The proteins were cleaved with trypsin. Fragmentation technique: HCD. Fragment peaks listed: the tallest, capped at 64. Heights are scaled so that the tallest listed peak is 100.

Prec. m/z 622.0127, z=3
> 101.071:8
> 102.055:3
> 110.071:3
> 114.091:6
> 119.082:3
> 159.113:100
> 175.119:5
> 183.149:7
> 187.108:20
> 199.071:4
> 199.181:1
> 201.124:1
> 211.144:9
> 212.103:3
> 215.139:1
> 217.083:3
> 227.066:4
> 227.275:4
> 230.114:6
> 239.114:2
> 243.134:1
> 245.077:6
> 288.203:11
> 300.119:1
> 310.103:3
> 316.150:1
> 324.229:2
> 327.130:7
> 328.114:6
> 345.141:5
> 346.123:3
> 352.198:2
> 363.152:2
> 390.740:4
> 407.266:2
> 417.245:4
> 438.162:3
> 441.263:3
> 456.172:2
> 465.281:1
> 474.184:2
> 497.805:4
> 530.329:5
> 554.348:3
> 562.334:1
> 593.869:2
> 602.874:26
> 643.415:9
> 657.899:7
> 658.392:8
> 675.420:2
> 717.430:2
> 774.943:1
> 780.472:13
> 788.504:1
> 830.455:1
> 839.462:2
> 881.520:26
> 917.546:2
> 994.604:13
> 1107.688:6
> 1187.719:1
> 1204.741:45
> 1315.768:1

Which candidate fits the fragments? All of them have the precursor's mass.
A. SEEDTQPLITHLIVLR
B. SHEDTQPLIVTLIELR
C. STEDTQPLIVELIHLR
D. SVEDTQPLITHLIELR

Answer: D, SVEDTQPLITHLIELR. Matching b and y ions: 4 for A, 5 for B, 4 for C and 20 for D.

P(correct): 0.99
Annotation: 101.071 -> imm(Q) | 102.055 -> imm(E) | 110.071 -> imm(H) | 159.113 -> a2 | 175.119 -> y1 | 183.149 -> internal PL-CO | 187.108 -> b2 | 199.071 -> internal DT-H2O | 211.144 -> internal PL | 212.103 -> internal TQ-H2O | 215.139 -> internal IT | 217.083 -> internal DT | 227.066 -> internal ED-H2O | 230.114 -> internal TQ | 239.114 -> internal TH | 243.134 -> internal IE | 245.077 -> internal ED | 288.203 -> y2 | 316.150 -> b3 | 324.229 -> internal PLI | 327.130 -> internal DTQ-H2O | 328.114 -> internal EDT-H2O | 345.141 -> internal DTQ | 346.123 -> internal EDT | 352.198 -> internal ITH | 390.740 -> y6 2+ | 417.245 -> y3 | 441.263 -> y7 2+ | 465.281 -> internal LITH | 474.184 -> internal EDTQ | 497.805 -> y8 2+ | 530.329 -> y4 | 554.348 -> y9 2+ | 562.334 -> internal PLITH | 593.869 -> y10-H2O 2+ | 602.874 -> y10 2+ | 643.415 -> y5 | 657.899 -> y11-H2O 2+ | 658.392 -> y11-NH3 2+ | 675.420 -> internal PLITHL | 717.430 -> y12 2+ | 774.943 -> y13 2+ | 780.472 -> y6 | 830.455 -> y14-H2O 2+ | 839.462 -> y14 2+ | 881.520 -> y7 | 994.604 -> y8 | 1107.688 -> y9 | 1187.719 -> y10-NH3 | 1204.741 -> y10 | 1315.768 -> y11-NH3